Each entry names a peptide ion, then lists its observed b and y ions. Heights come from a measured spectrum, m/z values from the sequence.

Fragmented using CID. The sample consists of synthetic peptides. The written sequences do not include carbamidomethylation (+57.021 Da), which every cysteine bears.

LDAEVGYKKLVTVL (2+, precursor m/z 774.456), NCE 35
229.118[4] b2
300.155[12] b3
332.218[6] y3
400.784[12] y7²⁺
429.198[20] b4
431.286[6] y4
438.727[4] b8²⁺
482.315[4] y8²⁺
502.774[8] b9²⁺
510.826[8] y9²⁺
528.266[16] b5
544.370[6] y5
559.316[4] b10²⁺
560.360[22] y10²⁺
585.288[16] b6
608.850[10] b11²⁺
624.882[8] y11²⁺
659.374[31] b12²⁺
660.400[98] y12²⁺
672.465[41] y6
708.909[100] b13²⁺
717.914[43] y13²⁺
748.351[16] b7
800.560[12] y7
876.446[6] b8
963.624[6] y8
1004.541[8] b9
1020.645[31] y9
1117.625[14] b10
1119.714[12] y10
1216.694[27] b11
1248.756[4] y11
1317.741[2] b12
1319.793[2] y12

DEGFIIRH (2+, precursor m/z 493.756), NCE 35
156.077[24] y1
245.077[31] b2
269.677[8] y4²⁺
302.098[44] b3
312.178[34] y2
343.211[6] y5²⁺
371.722[87] y6²⁺
416.222[4] b7²⁺
425.262[79] y3
436.243[68] y7²⁺
449.167[41] b4
538.346[100] y4
562.251[15] b5
675.335[3] b6
685.414[20] y5
742.436[52] y6
831.436[59] b7

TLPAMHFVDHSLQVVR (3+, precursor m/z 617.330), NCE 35
187.132[4] y3²⁺
215.139[4] b2
419.748[2] y7²⁺
600.330[2] y10²⁺
668.860[4] y11²⁺
734.380[2] y12²⁺
769.898[2] y13²⁺
818.425[100] y14²⁺

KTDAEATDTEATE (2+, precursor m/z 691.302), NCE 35
230.150[2] b2
249.108[15] y2
308.650[2] b6²⁺
345.177[7] b3
359.174[3] b7²⁺
416.214[13] b4
449.188[2] y4
467.212[3] b9²⁺
531.733[13] b10²⁺
545.257[69] b5
550.235[13] y5
567.251[37] b11²⁺
616.294[66] b6
617.775[100] b12²⁺
665.262[51] y6
717.341[30] b7
766.310[16] y7
832.368[27] b8
837.347[23] y8
933.416[2] b9
966.390[10] y9
1037.427[3] y10
1062.459[2] b10
1133.496[92] b11
1152.454[2] y11
1234.543[2] b12

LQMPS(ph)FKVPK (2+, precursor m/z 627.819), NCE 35
242.150[72] b2
244.166[31] y2
309.702[2] y5²⁺
343.234[15] y3
373.190[36] b3
441.728[6] y7²⁺
456.706[7] b7²⁺
470.243[13] b4
471.329[18] y4
506.240[19] b8²⁺
507.248[27] y8²⁺
554.767[13] b9²⁺
571.277[21] y9²⁺
618.397[100] y5
637.242[2] b5
784.310[79] b6
785.396[37] y6
882.448[83] y7
912.405[10] b7
1011.473[35] b8
1013.489[45] y8
1108.526[6] b9

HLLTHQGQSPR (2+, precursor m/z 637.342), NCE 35
251.150[36] b2
272.172[3] y2
359.204[6] y3
364.234[8] b3
405.204[3] y7²⁺
455.728[4] y8²⁺
465.282[5] b4
487.262[2] y4
512.270[9] y9²⁺
544.284[20] y5
568.812[37] y10²⁺
602.341[9] b5
672.342[22] y6
730.399[10] b6
787.421[3] b7
809.401[33] y7
910.449[59] y8
915.480[8] b8
1002.512[4] b9
1023.533[100] y9
1136.617[7] y10

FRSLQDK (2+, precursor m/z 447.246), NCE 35
147.113[20] y1
262.140[31] y2
295.661[2] y5²⁺
304.177[11] b2
316.679[2] b5²⁺
373.711[8] y6²⁺
374.193[6] b6²⁺
390.198[5] y3
391.209[6] b3
503.282[4] y4
504.293[23] b4
590.314[22] y5
632.352[79] b5
746.416[3] y6
747.378[100] b6

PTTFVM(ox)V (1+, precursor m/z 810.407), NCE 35
265.122[12] y2
300.155[6] b3
364.190[21] y3
447.224[39] b4
511.258[14] y4
546.292[100] b5
612.306[25] y5
693.328[60] b6
713.354[4] y6

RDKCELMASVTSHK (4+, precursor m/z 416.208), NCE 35
147.113[2] y1
200.619[2] b3²⁺
236.629[19] y4²⁺
268.134[1] b6³⁺
272.135[4] b2
280.634[2] b4²⁺
284.172[4] y2
286.164[9] y5²⁺
311.814[1] b7³⁺
329.680[7] y6²⁺
345.155[4] b5²⁺
364.504[13] b9³⁺
365.198[3] y7²⁺
371.204[25] y3
397.527[1] b10³⁺
400.230[7] b3
401.697[15] b6²⁺
421.534[2] y11³⁺
430.718[10] y8²⁺
464.232[2] y12³⁺
467.218[12] b7²⁺
472.251[100] y4
487.260[5] y9²⁺
502.736[25] b8²⁺
505.906[12] b13³⁺
546.252[68] b9²⁺
551.782[2] y10²⁺
560.261[2] b4
571.320[11] y5
595.786[14] b10²⁺
658.352[5] y6
689.304[2] b5
729.389[2] y7
802.388[1] b6

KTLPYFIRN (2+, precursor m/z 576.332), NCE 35
230.150[4] b2
289.162[2] y2
343.234[10] b3
402.246[3] y3
405.219[9] y6²⁺
461.761[15] y7²⁺
510.305[16] b8²⁺
512.285[2] y8²⁺
549.314[7] y4
603.350[1] b5
712.378[9] y5
750.419[2] b6
809.430[100] y6
863.503[3] b7
922.515[35] y7
1023.562[45] y8

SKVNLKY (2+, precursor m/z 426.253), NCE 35
182.081[52] y1
216.134[39] b2
269.155[2] y4²⁺
310.176[17] y2
315.203[17] b3
318.689[2] y5²⁺
335.716[9] b6²⁺
382.737[13] y6²⁺
429.246[1] b4
537.303[35] y4
542.330[39] b5
636.372[100] y5
670.425[67] b6